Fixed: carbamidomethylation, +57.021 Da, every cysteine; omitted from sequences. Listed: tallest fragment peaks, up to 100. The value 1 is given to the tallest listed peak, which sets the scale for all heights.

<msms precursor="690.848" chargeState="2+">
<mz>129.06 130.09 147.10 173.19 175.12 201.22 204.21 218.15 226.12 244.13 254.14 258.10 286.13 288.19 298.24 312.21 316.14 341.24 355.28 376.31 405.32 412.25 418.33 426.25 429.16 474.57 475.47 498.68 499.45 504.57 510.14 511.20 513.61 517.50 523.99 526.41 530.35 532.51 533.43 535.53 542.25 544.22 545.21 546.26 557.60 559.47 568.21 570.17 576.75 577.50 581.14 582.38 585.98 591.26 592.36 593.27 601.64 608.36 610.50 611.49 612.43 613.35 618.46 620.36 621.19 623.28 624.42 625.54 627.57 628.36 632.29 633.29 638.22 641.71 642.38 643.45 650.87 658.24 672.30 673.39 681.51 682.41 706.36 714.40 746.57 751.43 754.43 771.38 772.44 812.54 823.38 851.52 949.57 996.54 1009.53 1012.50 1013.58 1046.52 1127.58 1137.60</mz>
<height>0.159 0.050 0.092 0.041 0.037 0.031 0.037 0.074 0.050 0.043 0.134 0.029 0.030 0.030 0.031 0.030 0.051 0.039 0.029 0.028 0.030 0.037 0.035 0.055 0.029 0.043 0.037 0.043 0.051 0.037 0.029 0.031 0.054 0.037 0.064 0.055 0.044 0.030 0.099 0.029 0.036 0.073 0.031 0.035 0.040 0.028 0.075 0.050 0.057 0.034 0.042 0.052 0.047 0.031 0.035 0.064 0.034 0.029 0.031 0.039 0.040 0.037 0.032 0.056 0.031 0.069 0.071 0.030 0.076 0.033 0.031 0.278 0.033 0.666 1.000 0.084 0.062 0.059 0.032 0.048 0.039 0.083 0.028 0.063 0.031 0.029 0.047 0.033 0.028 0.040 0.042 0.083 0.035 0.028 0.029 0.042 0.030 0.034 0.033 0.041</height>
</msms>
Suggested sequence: VYAAPKKDS[Phospho]PPK [favoured, 65%]; something else [outside chance, 35%]
Observed mass: 1379.681 Da
Interpreted peaks:
* 129.06 = y1-H2O
* 147.10 = y1
* 244.13 = y2
* 316.14 = b3-H2O
* 341.24 = y3
* 405.32 = b4
* 612.43 = b6-H2O
* 623.28 = y5
* 641.71 = precursor-H3PO4++
* 751.43 = y6
* 949.57 = y9-H3PO4
* 1137.60 = b10

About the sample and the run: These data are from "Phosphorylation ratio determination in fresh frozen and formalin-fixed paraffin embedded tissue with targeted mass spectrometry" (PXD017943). Species of origin: Homo sapiens. The sample: material: fresh frozen brain tissue; clinical group: normal brain. Note that the instrument was Orbitrap Fusion Lumos. Fragment m/z values are accurate only to about 0.5.